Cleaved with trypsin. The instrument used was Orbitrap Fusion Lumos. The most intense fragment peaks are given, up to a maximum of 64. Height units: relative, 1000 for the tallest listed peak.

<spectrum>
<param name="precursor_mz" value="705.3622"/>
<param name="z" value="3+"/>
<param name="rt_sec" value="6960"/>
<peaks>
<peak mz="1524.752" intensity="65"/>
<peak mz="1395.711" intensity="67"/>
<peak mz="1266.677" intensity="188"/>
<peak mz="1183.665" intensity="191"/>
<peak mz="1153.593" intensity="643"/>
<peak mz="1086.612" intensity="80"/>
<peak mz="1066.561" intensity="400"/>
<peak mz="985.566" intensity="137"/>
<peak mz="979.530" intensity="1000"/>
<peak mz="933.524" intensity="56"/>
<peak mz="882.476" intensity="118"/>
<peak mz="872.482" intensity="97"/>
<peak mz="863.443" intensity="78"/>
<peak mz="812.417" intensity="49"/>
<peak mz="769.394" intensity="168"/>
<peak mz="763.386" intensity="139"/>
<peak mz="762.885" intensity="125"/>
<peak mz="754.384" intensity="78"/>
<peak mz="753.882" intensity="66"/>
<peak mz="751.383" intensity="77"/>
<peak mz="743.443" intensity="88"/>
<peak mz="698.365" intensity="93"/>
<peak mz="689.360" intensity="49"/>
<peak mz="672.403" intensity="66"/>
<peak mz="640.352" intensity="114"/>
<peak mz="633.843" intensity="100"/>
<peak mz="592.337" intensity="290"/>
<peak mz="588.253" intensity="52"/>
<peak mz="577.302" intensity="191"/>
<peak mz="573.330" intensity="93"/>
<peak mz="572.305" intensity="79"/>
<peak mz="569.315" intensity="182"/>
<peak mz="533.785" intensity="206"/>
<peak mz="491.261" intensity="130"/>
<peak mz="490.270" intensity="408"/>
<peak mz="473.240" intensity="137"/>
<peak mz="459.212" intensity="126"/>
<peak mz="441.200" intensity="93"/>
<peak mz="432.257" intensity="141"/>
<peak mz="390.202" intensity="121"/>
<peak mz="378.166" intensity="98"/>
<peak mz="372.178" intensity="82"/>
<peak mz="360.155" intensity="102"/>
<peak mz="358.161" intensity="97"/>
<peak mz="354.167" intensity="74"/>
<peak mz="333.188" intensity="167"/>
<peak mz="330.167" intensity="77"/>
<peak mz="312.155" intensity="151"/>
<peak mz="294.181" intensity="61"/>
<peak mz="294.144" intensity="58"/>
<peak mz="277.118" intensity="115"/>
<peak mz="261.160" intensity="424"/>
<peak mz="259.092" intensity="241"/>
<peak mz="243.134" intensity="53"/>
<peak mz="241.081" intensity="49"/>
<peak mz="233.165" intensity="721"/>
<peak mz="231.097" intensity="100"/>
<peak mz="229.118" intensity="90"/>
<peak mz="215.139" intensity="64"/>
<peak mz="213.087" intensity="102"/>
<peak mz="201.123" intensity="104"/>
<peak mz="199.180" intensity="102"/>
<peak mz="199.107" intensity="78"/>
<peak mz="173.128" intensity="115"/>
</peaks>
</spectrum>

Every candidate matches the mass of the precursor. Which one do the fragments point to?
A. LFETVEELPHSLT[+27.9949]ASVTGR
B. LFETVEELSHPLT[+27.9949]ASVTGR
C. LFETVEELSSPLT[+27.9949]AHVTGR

Candidate C.

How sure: 0.90
Assigned peaks:
- y3, 333.19
- y4, 432.26
- y5, 569.32
- y6, 640.35
- y7, 769.39
- y8, 882.48
- y9, 979.53
- y9++, 490.27
- y10, 1066.56
- y10++, 533.79
- y11, 1153.59
- y11++, 577.30
- y12, 1266.68
- y12++, 633.84
- y13, 1395.71
- y13++, 698.37
- y14, 1524.75
- y14++, 762.89
- y15++, 812.42
- b2, 261.16
- b3, 390.20
- y7-H2O, 751.38
- y13-H2O++, 689.36
- y14-H2O++, 753.88
- b4-H2O, 473.24
- b5-H2O, 572.31
- a2, 233.17
- internal TV-CO, 173.13
- internal TV, 201.12
- internal ET-H2O, 213.09
- internal EL-CO, 215.14
- internal VE, 229.12
- internal ET, 231.10
- internal EE-H2O, 241.08
- internal EL, 243.13
- internal EE, 259.09
- internal FE, 277.12
- internal ETV-H2O, 312.16
- internal ETV, 330.17
- internal EEL-H2O, 354.17
- internal VEE, 358.16
- internal FET-H2O, 360.16
- internal EEL, 372.18
- internal FET, 378.17
- y14-H2O++ M+1, 754.38
- y14++ M+1, 763.39